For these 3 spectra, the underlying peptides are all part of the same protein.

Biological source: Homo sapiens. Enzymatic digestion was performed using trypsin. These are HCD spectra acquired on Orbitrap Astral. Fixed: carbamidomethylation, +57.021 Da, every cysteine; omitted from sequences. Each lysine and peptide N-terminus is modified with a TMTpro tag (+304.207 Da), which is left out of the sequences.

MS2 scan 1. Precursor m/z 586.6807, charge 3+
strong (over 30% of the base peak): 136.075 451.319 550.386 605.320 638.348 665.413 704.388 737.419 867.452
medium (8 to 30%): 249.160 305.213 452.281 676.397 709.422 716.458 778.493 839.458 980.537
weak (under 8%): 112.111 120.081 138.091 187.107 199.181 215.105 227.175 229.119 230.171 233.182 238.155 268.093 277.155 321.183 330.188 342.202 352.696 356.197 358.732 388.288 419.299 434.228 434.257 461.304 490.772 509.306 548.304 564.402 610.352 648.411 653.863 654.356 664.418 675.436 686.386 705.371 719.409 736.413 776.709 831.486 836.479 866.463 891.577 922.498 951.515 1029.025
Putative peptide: ENGVYLIDVK
Confidence in the match: very strong
Marked peaks:
Imm-Y: 136.08
internal-LI-CO: 199.18
internal-LI: 227.18
internal-ID: 229.12
internal-YL-CO: 249.16
internal-YL: 277.16
tag ion: 305.21
internal-LID: 342.20
b1: 434.26
y1: 451.32
b2: 548.30
y2: 550.39
b3: 605.32
y3: 665.41
a4: 676.40
b4: 704.39
y4: 778.49
a5: 839.46
b5: 867.45
y5: 891.58
b6: 980.54

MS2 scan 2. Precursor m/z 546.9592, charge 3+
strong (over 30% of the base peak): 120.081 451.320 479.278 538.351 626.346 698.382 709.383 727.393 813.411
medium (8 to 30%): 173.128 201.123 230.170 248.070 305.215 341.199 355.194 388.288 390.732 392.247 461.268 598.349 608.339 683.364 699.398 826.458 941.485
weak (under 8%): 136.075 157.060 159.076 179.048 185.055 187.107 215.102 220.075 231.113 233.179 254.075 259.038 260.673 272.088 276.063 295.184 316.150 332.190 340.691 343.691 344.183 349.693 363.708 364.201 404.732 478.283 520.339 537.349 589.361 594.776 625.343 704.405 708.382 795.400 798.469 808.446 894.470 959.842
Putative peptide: SSFTVDCSK
Confidence in the match: very strong
Marked peaks:
Imm-F: 120.08
internal-TV-CO: 173.13
internal-VD-CO: 187.11
internal-TV: 201.12
internal-VD: 215.10
internal-CS-CO: 220.08
internal-CS: 248.07
y2-H2O^2: 260.67
internal-DC: 276.06
tag ion: 305.22
internal-TVD: 316.15
y3-H2O^2: 340.69
y3^2: 349.69
b1: 392.25
y1: 451.32
b2-H2O: 461.27
b2: 479.28
y2-H2O: 520.34
y2: 538.35
a3: 598.35
b3-H2O: 608.34
b3: 626.35
y3: 698.38
a4: 699.40
b4-H2O: 709.38
b4: 727.39
y4-H2O: 795.40
a5: 798.47
b5-H2O: 808.45
y4: 813.41
b5: 826.46
y5-H2O: 894.47
b6: 941.49

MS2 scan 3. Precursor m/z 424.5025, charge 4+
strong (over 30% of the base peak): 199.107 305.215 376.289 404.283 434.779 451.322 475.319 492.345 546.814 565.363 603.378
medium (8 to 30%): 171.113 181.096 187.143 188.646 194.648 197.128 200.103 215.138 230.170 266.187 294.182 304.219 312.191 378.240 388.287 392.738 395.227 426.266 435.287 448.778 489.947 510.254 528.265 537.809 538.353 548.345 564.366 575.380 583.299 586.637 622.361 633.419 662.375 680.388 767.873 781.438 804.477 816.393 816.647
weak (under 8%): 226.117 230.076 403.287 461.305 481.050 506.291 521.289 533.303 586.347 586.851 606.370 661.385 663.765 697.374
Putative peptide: VAQPTITDNK
Confidence in the match: very strong
Marked peaks:
internal-PT-CO: 171.11
internal-PT-H2O: 181.10
internal-TI-CO: 187.14
internal-TI-H2O: 197.13
internal-PT: 199.11
internal-AQ: 200.10
internal-TI: 215.14
internal-QP: 226.12
internal-DN: 230.08
internal-PTI-H2O: 294.18
tag ion: 305.22
internal-PTI: 312.19
a1: 376.29
b1: 404.28
y1: 451.32
b2: 475.32
internal-PTITD: 528.27
y7-H2O^2: 537.81
y7^2: 546.81
y2: 565.36
a3: 575.38
b3-NH3: 586.35
b3: 603.38
y3-H2O: 662.38
y3: 680.39
y4: 781.44

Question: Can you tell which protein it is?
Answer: Filamin-A (FLNA, P21333).